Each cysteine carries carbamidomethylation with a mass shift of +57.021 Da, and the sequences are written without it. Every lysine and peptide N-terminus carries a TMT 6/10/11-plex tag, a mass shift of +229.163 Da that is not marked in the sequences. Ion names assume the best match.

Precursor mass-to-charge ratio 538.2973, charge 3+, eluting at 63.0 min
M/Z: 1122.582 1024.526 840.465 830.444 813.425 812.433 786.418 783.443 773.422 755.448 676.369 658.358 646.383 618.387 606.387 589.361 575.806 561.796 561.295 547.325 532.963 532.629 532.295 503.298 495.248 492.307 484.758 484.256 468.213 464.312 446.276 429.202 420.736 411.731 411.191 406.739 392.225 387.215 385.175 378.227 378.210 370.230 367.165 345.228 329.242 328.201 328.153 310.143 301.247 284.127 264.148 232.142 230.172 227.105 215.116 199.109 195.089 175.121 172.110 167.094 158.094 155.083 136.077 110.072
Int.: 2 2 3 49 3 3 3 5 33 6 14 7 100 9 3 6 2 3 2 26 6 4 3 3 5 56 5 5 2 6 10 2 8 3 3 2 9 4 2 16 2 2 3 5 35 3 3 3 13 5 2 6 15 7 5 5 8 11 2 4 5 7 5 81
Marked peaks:
175.121 y1 +R
232.142 y2 +G
345.228 y3 +I
446.276 y4 +T
547.325 y5 +T
676.369 y6 +E
773.422 y7 +P
387.215 y7^2
830.444 y8 +G
484.256 y9^2 +H
1024.526 y10 +G
561.295 y11^2 +P
329.242 b1 +V
492.307 b2 +Y
589.361 b3 +P
646.383 b4 +G
783.443 b5 +H
392.225 b5^2
840.465 b6 +G
420.736 b6^2
158.094 y1-17
215.116 y2-17
328.201 y3-17
658.358 y6-18
378.210 y7-18^2
812.433 y8-18
813.425 y8-17
411.731 b6-18^2
301.247 a1
464.312 a2
618.387 a4
755.448 a5
532.295 parent-18^3
155.083 int PG
167.094 int GH-28
195.089 int GH
199.109 int PE-28
227.105 int PE
284.127 int GPE
310.143 int PET-18
328.153 int PET
385.175 int GPET
429.202 int PETT
110.072 imm(H)
136.077 imm(Y)
230.172 cleaved tag
484.758 y9^2 M+1
532.629 parent-18^3 M+1
532.963 parent-18^3 M+2
561.796 y11^2 M+1
Interpretation: VYPGHGPETTIGR (0.99)
Modifications: only the fixed ones; Cleavages seen: 12 of 12; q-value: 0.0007; From protein: Beta-lactamase domain protein (Dhaf_3607, B8FQT7); Protein's organism: Desulfitobacterium hafniense

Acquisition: Origin (species): Desulfitobacterium hafniense DCB-2. Sample conditions: strain: DCB-2; material: cells; extract: OFF-Gel peptide fraction; fraction: 10. Protease: trypsin. MS/MS on Orbitrap Fusion Lumos, fragmentation by HCD.